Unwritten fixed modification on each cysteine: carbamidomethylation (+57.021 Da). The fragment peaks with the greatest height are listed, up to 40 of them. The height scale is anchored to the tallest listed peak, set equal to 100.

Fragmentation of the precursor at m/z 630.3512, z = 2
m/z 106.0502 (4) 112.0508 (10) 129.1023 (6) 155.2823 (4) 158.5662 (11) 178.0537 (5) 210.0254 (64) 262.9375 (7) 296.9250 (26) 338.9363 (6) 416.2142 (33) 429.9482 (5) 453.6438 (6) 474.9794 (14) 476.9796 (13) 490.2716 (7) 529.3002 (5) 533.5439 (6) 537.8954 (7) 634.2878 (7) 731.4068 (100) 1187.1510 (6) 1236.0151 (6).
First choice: STLNIPGTGGKSK (prob. 60%)
Measured neutral mass: 1258.688 Da
Identified fragments:
* 129.1023 = y1-18
* 416.2142 = b4
* 529.3002 = b5
* 731.4068 = y8

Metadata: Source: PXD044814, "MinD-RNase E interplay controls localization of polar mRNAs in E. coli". The sample was prepared from Escherichia coli. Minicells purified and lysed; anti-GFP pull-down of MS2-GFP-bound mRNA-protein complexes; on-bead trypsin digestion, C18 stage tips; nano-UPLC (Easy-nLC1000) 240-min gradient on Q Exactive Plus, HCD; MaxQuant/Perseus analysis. The peptides result from digestion with trypsin. These spectra were measured on Q Exactive Plus. Note that fragments of known charge are reported as if singly charged.